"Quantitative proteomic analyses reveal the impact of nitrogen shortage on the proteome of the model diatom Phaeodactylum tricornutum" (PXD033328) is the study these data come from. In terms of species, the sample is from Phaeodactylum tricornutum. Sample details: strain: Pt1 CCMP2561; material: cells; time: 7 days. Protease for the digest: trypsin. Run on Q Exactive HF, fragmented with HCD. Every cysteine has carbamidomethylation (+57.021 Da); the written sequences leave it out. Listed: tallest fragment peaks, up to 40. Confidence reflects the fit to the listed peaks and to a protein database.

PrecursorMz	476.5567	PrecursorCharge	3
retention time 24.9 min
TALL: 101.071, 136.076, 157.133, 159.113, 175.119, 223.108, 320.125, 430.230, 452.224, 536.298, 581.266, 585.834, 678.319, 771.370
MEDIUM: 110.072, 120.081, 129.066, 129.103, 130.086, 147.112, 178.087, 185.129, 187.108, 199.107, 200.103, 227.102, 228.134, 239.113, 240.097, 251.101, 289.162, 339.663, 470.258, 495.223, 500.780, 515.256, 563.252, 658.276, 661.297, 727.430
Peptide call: SYSVQANPEGGRY - fairly high, 90%
Modified residues: none; Theoretical neutral mass: 1426.6477 Da; Explained intensity: 43%; Protein match: Multifunctional fusion protein (rbcS, Q9TK51); Neutral mass: 1426.648 Da; Order not shown by the fragments: S1-Y2, S3-N7, G10-Y13
Fragment annotation: 101.07 (imm. Q); 136.08 (imm. Y); 223.11 (a2+); 251.10 (b2+); 320.13 (b3-H2O+); 339.66 (y6++); 452.22 (y4+); 563.25 (y5-H2O+); 581.27 (y5+); 661.30 (y6-NH3+); 678.32 (y6+)